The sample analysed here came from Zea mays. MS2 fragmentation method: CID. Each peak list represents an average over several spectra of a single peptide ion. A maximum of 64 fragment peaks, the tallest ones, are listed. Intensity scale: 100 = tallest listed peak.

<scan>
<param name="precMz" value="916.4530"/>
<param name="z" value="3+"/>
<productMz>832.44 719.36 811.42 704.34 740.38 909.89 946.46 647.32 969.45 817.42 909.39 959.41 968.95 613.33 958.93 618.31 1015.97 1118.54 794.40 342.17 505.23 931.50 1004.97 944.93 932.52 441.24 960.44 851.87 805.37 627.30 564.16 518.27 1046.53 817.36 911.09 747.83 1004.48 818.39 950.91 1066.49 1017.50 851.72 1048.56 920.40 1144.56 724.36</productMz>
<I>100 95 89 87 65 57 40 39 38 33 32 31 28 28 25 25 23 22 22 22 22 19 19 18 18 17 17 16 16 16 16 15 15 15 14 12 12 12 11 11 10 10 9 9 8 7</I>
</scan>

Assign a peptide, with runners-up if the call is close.
NINVN(+0.98)AIAPGFIASDMTAELGEELEK - probable

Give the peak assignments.
b8 at 811.42; y6 at 704.34; b7 at 740.38; y8 at 946.46; y5 at 647.32; y18^2+ iso1 at 969.45; y7 at 817.42; y18^2+ at 968.95; y10 at 1118.54; b8-NH3 at 794.40; b3 at 342.17; y19^2+ iso1 at 1004.97; b4 at 441.24; y18-NH3^2+ at 960.44; b6 at 627.30; y4 at 518.27; y19^2+ at 1004.48; y15^2+ at 818.39; y9 at 1017.50

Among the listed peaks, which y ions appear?
y4, y5, y6, y7, y8, y9, y10, y15, y18 and y19.